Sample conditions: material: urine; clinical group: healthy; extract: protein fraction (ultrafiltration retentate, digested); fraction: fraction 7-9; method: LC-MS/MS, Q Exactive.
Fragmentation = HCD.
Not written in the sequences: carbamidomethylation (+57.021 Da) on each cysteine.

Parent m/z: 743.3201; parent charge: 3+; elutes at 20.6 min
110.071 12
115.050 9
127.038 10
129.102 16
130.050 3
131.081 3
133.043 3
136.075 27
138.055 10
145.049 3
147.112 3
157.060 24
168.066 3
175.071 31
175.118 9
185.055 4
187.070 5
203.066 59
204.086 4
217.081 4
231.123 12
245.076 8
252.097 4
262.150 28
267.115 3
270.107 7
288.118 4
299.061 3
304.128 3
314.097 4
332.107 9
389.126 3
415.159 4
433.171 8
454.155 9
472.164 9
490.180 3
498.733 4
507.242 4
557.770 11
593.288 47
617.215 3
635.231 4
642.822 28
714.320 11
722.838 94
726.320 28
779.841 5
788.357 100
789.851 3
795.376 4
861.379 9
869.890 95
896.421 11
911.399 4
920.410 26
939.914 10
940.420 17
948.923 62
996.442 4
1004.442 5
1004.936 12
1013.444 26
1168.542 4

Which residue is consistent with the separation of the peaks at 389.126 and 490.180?
Between the peaks lies a gap of 101.054, matching threonine (T), for which the residue mass is 101.048.

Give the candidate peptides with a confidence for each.
  SDEGTYMCVATNSAGHRESR, probability 0.99

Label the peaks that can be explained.
110.071 → imm H
133.043 → imm C(cam)
136.075 → imm Y
175.071 → a2
175.118 → y1
185.055 → b2-H2O
187.070 → int. EG
203.066 → b2
217.081 → int. ES
245.076 → int. DE
262.150 → y2
270.107 → int. EGT-H2O
288.118 → int. EGT
314.097 → b3-H2O
332.107 → b3
389.126 → b4
472.164 → b5-H2O
490.180 → b5
498.733 → y9-NH3^2
507.242 → y9^2
557.770 → y10^2
593.288 → y11^2
635.231 → b6-H2O
642.822 → y12^2
714.320 → y13-NH3^2
722.838 → y13^2
779.841 → y14-NH3^2
788.357 → y14^2
795.376 → y7-NH3
861.379 → y15-NH3^2
869.890 → y15^2
911.399 → y16-H2O^2
920.410 → y16^2
939.914 → y17-H2O^2
940.420 → y17-H2O^2 M+1
948.923 → y17^2
1004.442 → y18-H2O^2
1004.936 → y18-NH3^2
1013.444 → y18^2
1168.542 → y11-NH3

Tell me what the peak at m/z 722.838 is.
m/z 722.838, ion y13^2, the last 13 residues (CVATNSAGHRESR), charge 2+.

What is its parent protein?
Roundabout homolog 4 (ROBO4, Q8WZ75), residues 200 to 219.